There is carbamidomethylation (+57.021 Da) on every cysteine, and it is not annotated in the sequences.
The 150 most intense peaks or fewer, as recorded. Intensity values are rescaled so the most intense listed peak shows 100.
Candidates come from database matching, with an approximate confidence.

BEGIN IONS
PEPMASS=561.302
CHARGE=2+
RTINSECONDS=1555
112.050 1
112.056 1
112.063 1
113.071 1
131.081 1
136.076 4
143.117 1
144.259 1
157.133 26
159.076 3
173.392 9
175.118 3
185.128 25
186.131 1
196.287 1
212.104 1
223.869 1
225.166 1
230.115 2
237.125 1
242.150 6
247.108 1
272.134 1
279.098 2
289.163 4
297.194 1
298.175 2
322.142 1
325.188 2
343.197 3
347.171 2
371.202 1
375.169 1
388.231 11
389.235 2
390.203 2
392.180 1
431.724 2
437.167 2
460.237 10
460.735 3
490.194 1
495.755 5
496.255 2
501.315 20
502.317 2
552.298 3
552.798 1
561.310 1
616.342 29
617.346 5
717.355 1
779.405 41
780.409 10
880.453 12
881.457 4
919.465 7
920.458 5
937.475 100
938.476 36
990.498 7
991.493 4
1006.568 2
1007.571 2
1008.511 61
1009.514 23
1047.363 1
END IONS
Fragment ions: 131.081 internal GT-CO, 136.076 imm(Y), 157.133 a2+, 159.076 internal GT, 175.118 y1+, 185.128 b2+, 186.131 b2+ isotope, 212.104 internal AGT-H2O, 230.115 internal AGT, 242.150 b3+, 272.134 y2-NH3+, 279.098 internal YD, 289.163 y2+, 322.142 internal GTY, 325.188 b4-H2O+, 343.197 b4+, 371.202 y3-NH3+, 388.231 y3+, 389.235 y3+ isotope, 390.203 y6++, 392.180 internal YDI, 431.724 y7-H2O++, 437.167 internal GTYD, 460.237 y8-H2O++, 460.735 y8-H2O++ isotope, 495.755 y9-H2O++, 496.255 y9-H2O++ isotope, 501.315 y4+, 502.317 y4+ isotope, 552.298 precursor-H2O++, 552.798 precursor-H2O++ isotope, 616.342 y5+, 617.346 y5+ isotope, 779.405 y6+, 780.409 y6+ isotope, 880.453 y7+, 881.457 y7+ isotope, 919.465 y8-H2O+, 937.475 y8+, 938.476 y8+ isotope, 990.498 y9-H2O+, 991.493 y9-H2O+ isotope, 1008.511 y9+, 1009.514 y9+ isotope
Top hit: IAGTYDIVNR, secure, 99%
Mods: none; Monoisotopic mass: 1120.5877 Da; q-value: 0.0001; Protein match: Demethylmenaquinone methyltransferase (ubiE3, A0A0D8FV91); Location: 19-28; Order taken from the database: none

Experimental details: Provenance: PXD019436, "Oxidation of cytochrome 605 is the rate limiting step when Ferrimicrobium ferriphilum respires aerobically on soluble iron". Sample from Ferrimicrobium acidiphilum DSM 19497. Experimental condition: run type: fraction series; strain: DSM 19497; material: cells; fraction: basic reverse phase fraction 08. Protease used: trypsin. Fragmentation: HCD; instrument: Orbitrap Fusion.